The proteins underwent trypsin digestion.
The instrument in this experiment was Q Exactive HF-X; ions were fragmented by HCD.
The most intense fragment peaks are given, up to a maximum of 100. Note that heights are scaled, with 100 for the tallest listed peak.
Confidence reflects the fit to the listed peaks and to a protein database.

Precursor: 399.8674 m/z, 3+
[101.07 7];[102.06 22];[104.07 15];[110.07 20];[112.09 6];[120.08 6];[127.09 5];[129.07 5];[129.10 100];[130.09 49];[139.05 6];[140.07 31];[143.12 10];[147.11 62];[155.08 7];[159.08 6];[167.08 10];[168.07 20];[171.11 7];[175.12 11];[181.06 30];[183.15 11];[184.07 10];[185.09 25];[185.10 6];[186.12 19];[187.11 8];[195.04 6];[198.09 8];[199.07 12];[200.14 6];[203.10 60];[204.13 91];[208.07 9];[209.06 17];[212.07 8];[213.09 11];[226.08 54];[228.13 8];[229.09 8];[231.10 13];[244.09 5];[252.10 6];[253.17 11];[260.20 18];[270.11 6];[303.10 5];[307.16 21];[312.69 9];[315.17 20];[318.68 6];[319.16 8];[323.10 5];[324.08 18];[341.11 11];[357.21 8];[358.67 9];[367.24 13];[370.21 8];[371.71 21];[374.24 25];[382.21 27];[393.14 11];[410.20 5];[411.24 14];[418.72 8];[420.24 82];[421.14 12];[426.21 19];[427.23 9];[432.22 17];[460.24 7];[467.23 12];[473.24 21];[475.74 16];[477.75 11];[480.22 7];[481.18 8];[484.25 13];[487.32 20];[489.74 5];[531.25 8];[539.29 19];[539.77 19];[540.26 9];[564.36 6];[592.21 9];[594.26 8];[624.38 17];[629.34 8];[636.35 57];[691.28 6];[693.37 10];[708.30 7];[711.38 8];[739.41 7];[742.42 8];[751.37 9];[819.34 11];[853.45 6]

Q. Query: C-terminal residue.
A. Residue: lysine (K).

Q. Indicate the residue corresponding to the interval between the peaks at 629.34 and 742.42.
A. gap=113.08; residue=leucine or isoleucine (L/I); residue mass=113.08

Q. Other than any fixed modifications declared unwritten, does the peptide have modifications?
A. No, there is none to report.

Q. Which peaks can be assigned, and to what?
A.
147.11	y1 +K
204.13	y2 +G
319.16	y3 +D
473.24	y5 +GP
629.34	y6 +R
315.17	y6 2+
742.42	y7 +I
371.71	y7 2+
420.24	y8 2+ +P
477.75	y9 2+ +D
244.09	b2 +EN
129.10	y1-H2O
130.09	y1-NH3
186.12	y2-H2O
187.11	y2-NH3
411.24	y8-H2O 2+
226.08	b2-H2O
341.11	b3-H2O
102.06	a1
270.11	internal GPD
367.24	internal PIR
426.21	internal RGPD
636.35	internal PIRGPD
112.09	immonium R-NH3

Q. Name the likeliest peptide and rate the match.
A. ENDPIRGPDGK (very strong, 99%)

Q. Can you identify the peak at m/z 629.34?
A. That's y6 at m/z 629.34, in other words the last 6 residues (RGPDGK), charge 1+.

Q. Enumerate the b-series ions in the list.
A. b2.